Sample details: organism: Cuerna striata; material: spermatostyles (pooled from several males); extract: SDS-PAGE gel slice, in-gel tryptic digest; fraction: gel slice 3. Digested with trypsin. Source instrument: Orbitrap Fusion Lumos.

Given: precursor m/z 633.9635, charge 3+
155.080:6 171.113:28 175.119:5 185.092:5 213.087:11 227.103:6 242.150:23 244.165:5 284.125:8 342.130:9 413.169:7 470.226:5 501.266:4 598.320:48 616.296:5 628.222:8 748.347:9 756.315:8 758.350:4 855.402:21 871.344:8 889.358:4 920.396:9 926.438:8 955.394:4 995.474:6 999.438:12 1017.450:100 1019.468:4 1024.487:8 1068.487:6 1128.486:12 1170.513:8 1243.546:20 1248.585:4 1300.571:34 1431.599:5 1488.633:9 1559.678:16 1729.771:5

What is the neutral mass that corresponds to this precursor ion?
The m/z less the proton mass (1.00728), all multiplied by 3, is 1898.869 Da.

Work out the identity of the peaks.
748.347 y6, 920.396 y8, 1017.450 y9, 1243.546 y11, 1300.571 y12, 1431.599 y13, 1488.633 y14, 1559.678 y15, 1729.771 y17, 171.113 b2, 242.150 b3, 616.296 y5-NH3, 999.438 y9-H2O, 1128.486 y10-H2O, 155.080 int. GP, 227.103 int. PE, 284.125 int. GPE, 628.222 int. PGDDQD

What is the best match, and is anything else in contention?
1. AVAVAGMGPEPGDDQDKDK | high

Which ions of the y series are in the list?
y6, y8, y9, y11, y12, y13, y14, y15 and y17.

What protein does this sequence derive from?
Cytosol aminopeptidase domain-containing protein (g.27273, A0A1B6GLC1, Cuerna arida), residues 4 to 22.

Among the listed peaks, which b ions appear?
b2 and b3.